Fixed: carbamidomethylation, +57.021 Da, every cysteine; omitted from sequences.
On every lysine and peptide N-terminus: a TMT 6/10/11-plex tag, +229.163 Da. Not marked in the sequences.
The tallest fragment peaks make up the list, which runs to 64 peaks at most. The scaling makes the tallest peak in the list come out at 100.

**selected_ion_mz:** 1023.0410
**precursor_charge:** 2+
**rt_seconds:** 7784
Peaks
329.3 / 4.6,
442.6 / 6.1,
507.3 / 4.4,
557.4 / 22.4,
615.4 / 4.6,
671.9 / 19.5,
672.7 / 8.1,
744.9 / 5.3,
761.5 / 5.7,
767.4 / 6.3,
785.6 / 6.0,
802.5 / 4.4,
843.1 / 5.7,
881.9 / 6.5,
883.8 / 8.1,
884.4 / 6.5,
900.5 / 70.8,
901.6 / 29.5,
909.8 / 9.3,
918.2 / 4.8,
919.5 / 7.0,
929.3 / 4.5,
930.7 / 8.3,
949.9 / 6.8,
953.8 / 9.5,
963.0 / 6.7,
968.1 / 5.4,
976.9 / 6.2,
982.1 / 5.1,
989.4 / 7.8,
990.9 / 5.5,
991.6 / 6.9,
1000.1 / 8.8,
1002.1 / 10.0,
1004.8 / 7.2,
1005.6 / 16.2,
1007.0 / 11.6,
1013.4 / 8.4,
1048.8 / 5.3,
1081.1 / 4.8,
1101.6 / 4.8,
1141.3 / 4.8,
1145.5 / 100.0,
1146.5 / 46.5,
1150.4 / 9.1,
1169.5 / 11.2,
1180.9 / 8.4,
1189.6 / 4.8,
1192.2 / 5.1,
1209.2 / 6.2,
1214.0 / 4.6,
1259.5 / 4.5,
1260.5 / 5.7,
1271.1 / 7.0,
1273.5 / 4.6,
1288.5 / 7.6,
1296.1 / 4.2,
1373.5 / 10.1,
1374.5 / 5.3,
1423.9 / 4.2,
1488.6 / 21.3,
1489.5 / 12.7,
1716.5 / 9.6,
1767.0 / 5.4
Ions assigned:
m/z 761.5: y(7)
m/z 919.5: y(9)
m/z 1145.5: y(11)
m/z 1260.5: y(12)
m/z 1373.5: y(13)
m/z 1488.6: y(14)
m/z 744.9: y(14)²⁺
m/z 802.5: y(15)²⁺
m/z 1716.5: y(16)
m/z 329.3: b(1)
m/z 557.4: b(3)
m/z 900.5: b(6)
m/z 767.4: b(5)-H2O
m/z 901.6: b(6) isotope
m/z 1146.5: y(11) isotope
m/z 1374.5: y(13) isotope
m/z 1489.5: y(14) isotope
Suggested sequence: VLDDLDPESATLPAGFR
Confidence: 99%
Lower-ranked matches: none found
Mods: only the fixed ones
Precursor error: -0.3 ppm
Bonds covered: 8 of 16
Protein: Tropomodulin-2 (Tmod2, Q9JKK7)
Organism: Mus musculus
Measured neutral mass: 2044.067 Da
Termini: one end was not made by the enzyme
Stretches of unproven order: P7-E8, S9-A10, T11-R17

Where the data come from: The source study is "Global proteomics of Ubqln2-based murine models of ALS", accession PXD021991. The study's record names Homo sapiens and Mus musculus. Sample details: material: hippocampus; tmt channels: Ubqln2 knockout and wild type littermates mixed; method: TMT10-plex SPS-MS3, Orbitrap Fusion; fraction: 1. The digesting enzyme was trypsin. Fragmentation | CID. Low-resolution MS/MS; allow 0.5 m/z on fragment masses.